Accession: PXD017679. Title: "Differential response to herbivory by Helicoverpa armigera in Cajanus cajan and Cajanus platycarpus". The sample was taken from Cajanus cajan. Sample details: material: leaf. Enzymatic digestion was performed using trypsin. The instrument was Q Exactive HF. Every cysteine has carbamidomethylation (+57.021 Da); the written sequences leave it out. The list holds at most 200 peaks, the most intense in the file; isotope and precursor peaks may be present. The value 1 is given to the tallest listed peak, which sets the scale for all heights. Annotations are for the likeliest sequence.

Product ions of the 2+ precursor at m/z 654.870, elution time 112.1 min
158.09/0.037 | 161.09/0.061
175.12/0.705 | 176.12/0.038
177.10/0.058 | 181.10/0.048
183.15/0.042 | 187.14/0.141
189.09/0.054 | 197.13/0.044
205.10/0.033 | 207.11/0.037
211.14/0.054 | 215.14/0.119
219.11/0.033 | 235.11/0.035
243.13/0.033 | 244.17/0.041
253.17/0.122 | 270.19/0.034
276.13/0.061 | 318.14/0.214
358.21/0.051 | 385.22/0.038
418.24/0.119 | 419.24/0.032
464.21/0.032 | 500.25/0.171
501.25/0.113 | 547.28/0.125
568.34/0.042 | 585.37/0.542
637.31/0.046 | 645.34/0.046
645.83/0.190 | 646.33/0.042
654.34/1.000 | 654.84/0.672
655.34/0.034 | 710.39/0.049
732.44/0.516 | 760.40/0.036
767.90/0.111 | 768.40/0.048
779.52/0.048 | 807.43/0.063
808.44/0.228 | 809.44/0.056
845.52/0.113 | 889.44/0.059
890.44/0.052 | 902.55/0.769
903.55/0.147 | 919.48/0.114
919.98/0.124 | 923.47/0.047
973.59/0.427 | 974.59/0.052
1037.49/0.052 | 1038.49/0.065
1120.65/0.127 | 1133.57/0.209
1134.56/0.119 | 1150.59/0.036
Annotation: 158.09 -> y1-NH3, 161.09 -> a2, 175.12 -> y1, 176.12 -> y1 isotope, 183.15 -> int PL-CO, 189.09 -> b2, 207.11 -> int SF-CO, 211.14 -> int PL, 219.11 -> int FA, 235.11 -> int SF, 276.13 -> int FAG, 318.14 -> b3-H2O, 358.21 -> y3-NH3, 464.21 -> b5, 568.34 -> y5-NH3, 585.37 -> y5, 732.44 -> y6, 845.52 -> y7, 902.55 -> y8, 903.55 -> y8 isotope, 973.59 -> y9, 974.59 -> y9 isotope, 1120.65 -> y10
Matches:
  TSFAGLFPLLSR - secure, 99%
Modified residues: none
Elemental formula: C62H97N15O16
Calculated mass: 1307.7238 Da
Bond coverage: 7 of 11
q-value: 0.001
Neutral mass: 1307.725 Da
Termini: one end was not made by the enzyme